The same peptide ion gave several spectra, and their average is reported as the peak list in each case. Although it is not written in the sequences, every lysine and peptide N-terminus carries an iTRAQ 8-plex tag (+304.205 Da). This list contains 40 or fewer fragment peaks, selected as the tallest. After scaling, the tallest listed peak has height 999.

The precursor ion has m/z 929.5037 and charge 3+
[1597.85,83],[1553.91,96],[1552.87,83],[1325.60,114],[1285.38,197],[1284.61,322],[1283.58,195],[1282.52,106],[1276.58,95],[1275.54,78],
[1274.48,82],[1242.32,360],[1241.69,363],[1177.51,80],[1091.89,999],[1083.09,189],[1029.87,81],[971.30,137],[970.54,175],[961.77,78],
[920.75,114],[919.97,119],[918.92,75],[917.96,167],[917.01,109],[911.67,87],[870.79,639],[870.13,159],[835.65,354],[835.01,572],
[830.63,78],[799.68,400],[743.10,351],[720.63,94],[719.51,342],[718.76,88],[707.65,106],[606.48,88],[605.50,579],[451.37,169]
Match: M(ox)ATNLTDQFAALAALSQNPGK (highly likely)
Modified residues: oxidation on M1
Molecular formula: C107[13C]14H200N32[15N]2O38S
Monoisotopic mass: 2785.4894 Da
Explained intensity: 59%
Backbone bonds with an ion: 9 of 20
Protein: Puromycin-sensitive aminopeptidase (MPA1, Q8H0S9)
Taxon: Arabidopsis thaliana
Residues whose order the peaks leave open: M1-A10, L15-S16, P19-G20
Fragment matches: 451.37 [y1], 605.50 [y3], 719.51 [y4], 707.65 [b10^2], 743.10 [b11^2], 1597.85 [b12], 799.68 [b12^2], 835.01 [b13^2], 870.79 [b14^2], 970.54 [b16^2], 1091.89 [b18^2], 830.63 [y5-NH3], 1177.51 [b8-H2O], 1325.60 [b9-NH3], 961.77 [b16-H2O^2], 917.96 [y15^2 or b15-H2O^2], 606.48 [y3 M+1], 720.63 [y4 M+1]

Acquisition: The sample is from Arabidopsis thaliana. The spectra were recorded with CID fragmentation. MS2 resolution: low (0.5 m/z tolerance).